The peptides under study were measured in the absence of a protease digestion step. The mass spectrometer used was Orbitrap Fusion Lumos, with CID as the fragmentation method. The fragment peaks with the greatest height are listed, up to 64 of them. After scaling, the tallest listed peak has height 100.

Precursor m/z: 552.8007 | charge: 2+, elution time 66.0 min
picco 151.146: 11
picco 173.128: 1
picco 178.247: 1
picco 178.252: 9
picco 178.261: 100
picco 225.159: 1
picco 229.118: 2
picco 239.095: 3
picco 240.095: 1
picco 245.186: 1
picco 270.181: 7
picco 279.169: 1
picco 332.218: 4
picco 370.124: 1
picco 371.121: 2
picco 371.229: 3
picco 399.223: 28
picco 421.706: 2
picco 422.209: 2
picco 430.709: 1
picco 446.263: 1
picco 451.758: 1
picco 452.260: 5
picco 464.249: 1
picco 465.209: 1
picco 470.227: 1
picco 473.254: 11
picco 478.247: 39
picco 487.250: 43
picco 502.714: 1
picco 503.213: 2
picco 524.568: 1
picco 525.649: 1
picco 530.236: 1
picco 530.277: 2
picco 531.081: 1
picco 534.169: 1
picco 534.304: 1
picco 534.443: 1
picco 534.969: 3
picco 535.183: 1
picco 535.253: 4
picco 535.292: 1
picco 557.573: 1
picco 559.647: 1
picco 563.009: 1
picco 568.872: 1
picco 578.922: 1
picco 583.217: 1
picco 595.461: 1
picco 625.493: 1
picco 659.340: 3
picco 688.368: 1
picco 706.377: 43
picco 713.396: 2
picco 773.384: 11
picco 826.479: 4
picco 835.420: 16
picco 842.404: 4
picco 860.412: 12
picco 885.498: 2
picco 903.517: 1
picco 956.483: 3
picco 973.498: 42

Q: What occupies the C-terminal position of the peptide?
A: Leucine or isoleucine (L/I)

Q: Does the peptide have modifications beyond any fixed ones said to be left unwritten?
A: No, none.

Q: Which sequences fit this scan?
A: AVVEPYNSIL
Certainty: 0.99

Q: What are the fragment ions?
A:
  245.19 y2
  270.18 b3
  332.22 y3
  371.23 a4
  399.22 b4
  446.26 y4
  659.34 b6
  688.37 y6-H2O
  706.38 y6
  773.38 b7
  835.42 y7
  842.40 b8-H2O
  860.41 b8
  973.50 b9

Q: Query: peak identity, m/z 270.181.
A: Ion: b3. m/z: 270.181. Corresponds to the first 3 residues (AVV), charge 1+.